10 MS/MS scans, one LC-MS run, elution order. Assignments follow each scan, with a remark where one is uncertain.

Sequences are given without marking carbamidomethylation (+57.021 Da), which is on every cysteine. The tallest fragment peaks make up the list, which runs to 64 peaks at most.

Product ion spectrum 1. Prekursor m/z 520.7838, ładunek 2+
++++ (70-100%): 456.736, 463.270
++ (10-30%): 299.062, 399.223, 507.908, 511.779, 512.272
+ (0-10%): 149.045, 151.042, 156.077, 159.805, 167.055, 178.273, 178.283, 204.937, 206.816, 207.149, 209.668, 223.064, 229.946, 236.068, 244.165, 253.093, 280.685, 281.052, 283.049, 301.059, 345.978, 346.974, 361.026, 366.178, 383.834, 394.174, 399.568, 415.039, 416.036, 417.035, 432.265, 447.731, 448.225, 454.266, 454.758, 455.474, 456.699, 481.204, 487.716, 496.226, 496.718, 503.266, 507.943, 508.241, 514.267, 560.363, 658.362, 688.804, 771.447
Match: DHIDRTRK, moderate
Fragment ions: [(560.363, "y4"), (280.685, "y4^2+"), (463.270, "y7^2+"), (253.093, "b2"), (366.178, "b3"), (481.204, "b4"), (447.731, "b7^2+"), (658.362, "y5-17"), (771.447, "y6-17"), (454.266, "y7-18^2+"), (454.758, "y7-17^2+"), (511.779, "p-18^2+"), (512.272, "p-17^2+")]

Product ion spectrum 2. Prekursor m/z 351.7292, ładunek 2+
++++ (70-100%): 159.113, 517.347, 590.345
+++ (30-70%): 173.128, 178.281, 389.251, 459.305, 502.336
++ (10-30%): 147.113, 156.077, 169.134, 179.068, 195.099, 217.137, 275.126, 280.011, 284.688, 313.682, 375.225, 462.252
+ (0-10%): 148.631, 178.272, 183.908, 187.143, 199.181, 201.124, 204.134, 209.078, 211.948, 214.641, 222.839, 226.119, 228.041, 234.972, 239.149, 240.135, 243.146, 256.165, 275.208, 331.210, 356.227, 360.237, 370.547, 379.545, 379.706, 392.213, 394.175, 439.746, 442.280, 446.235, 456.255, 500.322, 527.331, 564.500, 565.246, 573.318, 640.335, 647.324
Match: no confident match

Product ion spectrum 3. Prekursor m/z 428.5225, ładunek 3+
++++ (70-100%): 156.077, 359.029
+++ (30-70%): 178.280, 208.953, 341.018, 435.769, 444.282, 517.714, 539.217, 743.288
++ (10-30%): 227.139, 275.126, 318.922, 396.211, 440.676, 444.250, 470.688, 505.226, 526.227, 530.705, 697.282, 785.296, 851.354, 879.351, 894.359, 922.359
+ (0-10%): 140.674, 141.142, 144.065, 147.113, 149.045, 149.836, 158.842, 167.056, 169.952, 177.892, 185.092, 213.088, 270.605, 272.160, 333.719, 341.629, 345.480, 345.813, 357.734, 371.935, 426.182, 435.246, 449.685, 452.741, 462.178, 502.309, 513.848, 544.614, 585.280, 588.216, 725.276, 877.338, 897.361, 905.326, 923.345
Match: no peptide assigned

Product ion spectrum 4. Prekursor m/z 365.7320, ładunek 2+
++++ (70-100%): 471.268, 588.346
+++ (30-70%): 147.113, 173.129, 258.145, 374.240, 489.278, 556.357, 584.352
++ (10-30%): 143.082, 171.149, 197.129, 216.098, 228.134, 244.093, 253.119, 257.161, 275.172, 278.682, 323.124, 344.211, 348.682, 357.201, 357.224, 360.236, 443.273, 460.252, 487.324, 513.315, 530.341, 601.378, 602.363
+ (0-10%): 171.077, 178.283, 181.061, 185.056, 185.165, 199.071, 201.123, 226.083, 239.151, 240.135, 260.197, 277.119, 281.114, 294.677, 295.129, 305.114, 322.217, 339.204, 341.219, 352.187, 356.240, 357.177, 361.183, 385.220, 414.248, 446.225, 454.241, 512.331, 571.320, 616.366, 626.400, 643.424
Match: not identified

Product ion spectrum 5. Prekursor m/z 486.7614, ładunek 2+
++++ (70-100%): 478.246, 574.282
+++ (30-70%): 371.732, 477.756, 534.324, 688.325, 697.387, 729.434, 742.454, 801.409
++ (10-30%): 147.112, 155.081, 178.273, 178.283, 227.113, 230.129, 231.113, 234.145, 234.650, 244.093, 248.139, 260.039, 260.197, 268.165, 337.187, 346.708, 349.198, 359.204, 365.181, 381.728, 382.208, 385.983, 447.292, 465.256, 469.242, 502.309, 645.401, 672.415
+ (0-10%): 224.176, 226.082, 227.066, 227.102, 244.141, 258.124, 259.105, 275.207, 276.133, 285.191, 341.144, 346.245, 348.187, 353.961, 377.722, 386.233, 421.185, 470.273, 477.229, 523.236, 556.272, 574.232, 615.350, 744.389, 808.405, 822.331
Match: QFYSTAKK, strong
Bond coverage: 6 of 7
Fragment ions: [(147.112, "y1"), (275.207, "y2"), (346.245, "y3"), (447.292, "y4"), (534.324, "y5"), (697.387, "y6"), (349.198, "y6^2+"), (276.133, "b2"), (258.124, "b2-18"), (259.105, "b2-17"), (421.185, "b3-18"), (808.405, "b7-18"), (248.139, "a2"), (477.756, "p-18^2+"), (478.246, "p-17^2+")]

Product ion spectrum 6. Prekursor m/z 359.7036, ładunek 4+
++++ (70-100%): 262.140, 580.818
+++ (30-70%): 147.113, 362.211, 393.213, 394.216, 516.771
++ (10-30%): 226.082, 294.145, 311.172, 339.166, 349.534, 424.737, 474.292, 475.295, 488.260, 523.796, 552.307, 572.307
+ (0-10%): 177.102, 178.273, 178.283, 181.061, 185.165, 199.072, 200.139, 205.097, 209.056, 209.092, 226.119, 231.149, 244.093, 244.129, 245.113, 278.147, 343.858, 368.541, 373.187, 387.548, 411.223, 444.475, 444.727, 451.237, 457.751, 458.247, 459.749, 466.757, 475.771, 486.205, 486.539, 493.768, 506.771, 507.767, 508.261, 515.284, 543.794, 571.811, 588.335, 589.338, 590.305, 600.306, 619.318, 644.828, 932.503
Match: unknown

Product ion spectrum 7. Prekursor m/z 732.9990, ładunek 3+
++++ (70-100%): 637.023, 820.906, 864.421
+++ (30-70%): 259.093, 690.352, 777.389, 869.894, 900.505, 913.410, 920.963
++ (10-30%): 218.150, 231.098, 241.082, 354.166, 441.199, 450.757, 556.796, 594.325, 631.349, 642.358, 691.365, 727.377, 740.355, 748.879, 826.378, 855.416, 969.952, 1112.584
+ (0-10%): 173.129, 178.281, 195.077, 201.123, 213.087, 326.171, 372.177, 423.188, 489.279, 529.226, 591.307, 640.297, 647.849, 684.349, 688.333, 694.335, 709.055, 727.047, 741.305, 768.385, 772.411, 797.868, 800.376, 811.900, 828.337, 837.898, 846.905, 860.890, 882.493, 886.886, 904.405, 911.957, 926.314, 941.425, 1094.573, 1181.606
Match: unidentified

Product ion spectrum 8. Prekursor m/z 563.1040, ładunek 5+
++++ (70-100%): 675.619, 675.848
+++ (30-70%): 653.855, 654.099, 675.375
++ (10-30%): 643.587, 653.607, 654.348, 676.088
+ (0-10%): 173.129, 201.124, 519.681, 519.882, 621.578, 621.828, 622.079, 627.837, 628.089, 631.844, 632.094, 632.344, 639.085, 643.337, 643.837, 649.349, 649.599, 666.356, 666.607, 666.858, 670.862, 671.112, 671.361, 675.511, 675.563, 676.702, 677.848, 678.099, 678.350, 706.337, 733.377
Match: no reliable match

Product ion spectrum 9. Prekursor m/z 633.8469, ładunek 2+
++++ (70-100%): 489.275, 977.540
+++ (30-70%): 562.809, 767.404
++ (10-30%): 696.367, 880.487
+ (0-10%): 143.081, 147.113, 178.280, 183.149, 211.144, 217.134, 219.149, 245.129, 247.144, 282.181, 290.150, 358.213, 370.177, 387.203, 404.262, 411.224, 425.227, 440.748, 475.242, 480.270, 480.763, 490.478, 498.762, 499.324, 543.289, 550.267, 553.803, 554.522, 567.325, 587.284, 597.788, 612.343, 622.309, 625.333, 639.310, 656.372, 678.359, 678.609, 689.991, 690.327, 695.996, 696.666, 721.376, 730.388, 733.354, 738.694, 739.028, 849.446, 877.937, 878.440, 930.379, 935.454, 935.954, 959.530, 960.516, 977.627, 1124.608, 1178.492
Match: unassigned

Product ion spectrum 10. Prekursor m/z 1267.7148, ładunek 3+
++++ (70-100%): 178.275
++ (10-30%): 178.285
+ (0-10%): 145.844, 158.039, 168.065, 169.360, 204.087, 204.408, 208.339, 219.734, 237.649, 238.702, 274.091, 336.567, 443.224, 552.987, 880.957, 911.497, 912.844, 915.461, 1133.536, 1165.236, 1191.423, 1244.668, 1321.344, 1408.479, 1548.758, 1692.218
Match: unassigned

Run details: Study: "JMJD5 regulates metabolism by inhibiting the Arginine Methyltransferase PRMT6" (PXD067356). The study covers Homo sapiens and Mus musculus. The sample: genotype: JMJD5 catalytically dead mutant. Digest: trypsin. The fragmentation method was HCD, and the measurements were made on Orbitrap Fusion Lumos.